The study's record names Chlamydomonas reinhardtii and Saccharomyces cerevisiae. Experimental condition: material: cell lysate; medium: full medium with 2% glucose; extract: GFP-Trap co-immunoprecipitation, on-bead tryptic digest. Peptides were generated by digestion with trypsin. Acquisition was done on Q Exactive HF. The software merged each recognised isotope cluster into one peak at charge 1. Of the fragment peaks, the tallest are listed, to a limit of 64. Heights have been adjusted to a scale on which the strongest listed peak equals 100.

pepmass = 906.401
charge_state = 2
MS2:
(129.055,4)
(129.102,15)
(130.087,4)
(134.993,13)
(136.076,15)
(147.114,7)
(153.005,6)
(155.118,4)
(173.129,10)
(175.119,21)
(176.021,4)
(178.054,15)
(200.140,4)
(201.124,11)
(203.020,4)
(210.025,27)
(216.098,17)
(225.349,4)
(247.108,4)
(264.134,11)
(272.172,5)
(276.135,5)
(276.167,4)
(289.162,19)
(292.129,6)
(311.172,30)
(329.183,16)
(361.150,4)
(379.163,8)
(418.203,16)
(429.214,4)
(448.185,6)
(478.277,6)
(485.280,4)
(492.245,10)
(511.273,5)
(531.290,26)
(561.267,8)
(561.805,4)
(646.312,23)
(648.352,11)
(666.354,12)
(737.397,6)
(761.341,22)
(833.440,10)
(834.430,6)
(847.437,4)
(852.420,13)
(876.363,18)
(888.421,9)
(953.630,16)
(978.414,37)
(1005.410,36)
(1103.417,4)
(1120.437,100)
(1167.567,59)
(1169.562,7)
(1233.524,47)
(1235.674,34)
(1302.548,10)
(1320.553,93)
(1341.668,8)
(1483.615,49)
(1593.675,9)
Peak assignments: 175.12 y(1), 289.16 y(2), 418.20 y(3), 531.29 y(4), 646.31 y(5), 761.34 y(6), 876.36 y(7), 1005.41 y(8), 1120.44 y(9), 1233.52 y(10), 1320.55 y(11), 1483.62 y(12), 201.12 b(2), 329.18 b(3), 492.25 b(4), 1103.42 y(9)-NH3, 1302.55 y(11)-H2O, 1593.68 y(13)-H2O, 311.17 b(3)-H2O, 561.27 b(5)-H2O, 173.13 a(2), 216.10 internal SQ, 264.13 internal QY-CO, 292.13 internal QY, 361.15 internal SQY-H2O, 379.16 internal SQY, 136.08 Y immonium
Hits:
1. LSQYSIDEDDDIENR, firm, 99%
PTMs: none; Matched intensity: 62%; Cleavages seen: 13 of 14; Protein match: CCR4-Not complex 3'-5'-exoribonuclease subunit Ccr4 (CCR4, P31384); Protein's organism: Saccharomyces cerevisiae; Order not fixed by the main ion series: L1-S2